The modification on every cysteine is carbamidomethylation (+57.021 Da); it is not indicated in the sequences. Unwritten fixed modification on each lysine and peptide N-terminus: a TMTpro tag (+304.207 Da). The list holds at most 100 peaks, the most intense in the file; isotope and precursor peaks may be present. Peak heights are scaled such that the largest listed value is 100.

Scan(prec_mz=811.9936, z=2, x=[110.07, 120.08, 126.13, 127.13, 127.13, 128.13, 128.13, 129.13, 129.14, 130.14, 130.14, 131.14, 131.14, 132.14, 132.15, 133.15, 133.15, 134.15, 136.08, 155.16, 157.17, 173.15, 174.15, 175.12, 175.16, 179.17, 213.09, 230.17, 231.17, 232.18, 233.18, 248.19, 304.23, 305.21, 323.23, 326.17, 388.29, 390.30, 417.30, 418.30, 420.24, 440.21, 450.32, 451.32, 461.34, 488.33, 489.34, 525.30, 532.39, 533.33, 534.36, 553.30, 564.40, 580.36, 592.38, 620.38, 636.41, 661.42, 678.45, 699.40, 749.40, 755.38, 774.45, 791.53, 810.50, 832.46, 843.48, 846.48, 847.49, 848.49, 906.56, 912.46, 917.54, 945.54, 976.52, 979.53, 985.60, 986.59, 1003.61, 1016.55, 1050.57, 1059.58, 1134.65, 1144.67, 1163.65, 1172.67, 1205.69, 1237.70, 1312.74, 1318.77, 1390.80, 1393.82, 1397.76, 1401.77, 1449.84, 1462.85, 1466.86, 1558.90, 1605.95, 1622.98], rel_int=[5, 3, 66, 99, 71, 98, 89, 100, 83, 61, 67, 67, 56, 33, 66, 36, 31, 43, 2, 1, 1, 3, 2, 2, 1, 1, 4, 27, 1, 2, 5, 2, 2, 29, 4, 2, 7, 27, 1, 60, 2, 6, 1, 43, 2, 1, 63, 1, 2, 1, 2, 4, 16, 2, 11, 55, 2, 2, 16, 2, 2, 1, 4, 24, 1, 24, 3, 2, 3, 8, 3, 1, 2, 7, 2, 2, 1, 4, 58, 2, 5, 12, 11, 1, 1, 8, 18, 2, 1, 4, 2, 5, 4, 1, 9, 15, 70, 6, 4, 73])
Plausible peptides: {"IAMPDLNLK": "99%"}
Mods: only the fixed ones
Calculated mass: 1621.9722 Da
Matched intensity: 87%
Bonds covered: 8 of 8
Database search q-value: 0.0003
From protein: LOW QUALITY PROTEIN: neuroblast differentiation-associated protein AHNAK-like (LOC103063636, A0A9F5N5L0)
Protein positions: 157-165
Species: Python bivittatus
Neutral mass: 1621.973 Da
Marked peaks: y1 (451.32) | y2 (564.40) | y3 (678.45) | y4 (791.53) | y5 (906.56) | y6 (1003.61) | y7 (1134.65) | y8 (1205.69) | b1 (418.30) | b2 (489.34) | b3 (620.38) | b5 (832.46) | b6 (945.54) | b7 (1059.58) | b8 (1172.67) | y3-NH3 (661.42) | y6-H2O (985.60) | y6-NH3 (986.59) | a1 (390.30) | a2 (461.34) | a3 (592.38) | a6 (917.54) | a8 (1144.67) | precursor (1622.98) | int PD (213.09) | int PDL (326.17) | int PDLN (440.21) | int PDLNL (553.30) | intact tag (305.21) | reporter (126.13) | reporter (127.13) | reporter (127.13) | reporter (128.13) | reporter (128.13) | reporter (129.13) | reporter (129.14) | reporter (130.14) | reporter (130.14) | reporter (131.14) | reporter (131.14) | reporter (132.14) | reporter (132.15) | reporter (133.15) | reporter (133.15) | reporter (134.15)

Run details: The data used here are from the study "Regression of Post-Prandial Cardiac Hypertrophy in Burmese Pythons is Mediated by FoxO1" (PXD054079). Organism: Python bivittatus. Experimental condition: material: heart ventricle tissue; mixed: pooled feeding timepoints (TMT multiplex). Digestion was done with trypsin. The peptides were measured on Q Exactive HF-X. The peak lists were processed by MaxQuant, which moves fragments of known charge to their 1+ m/z.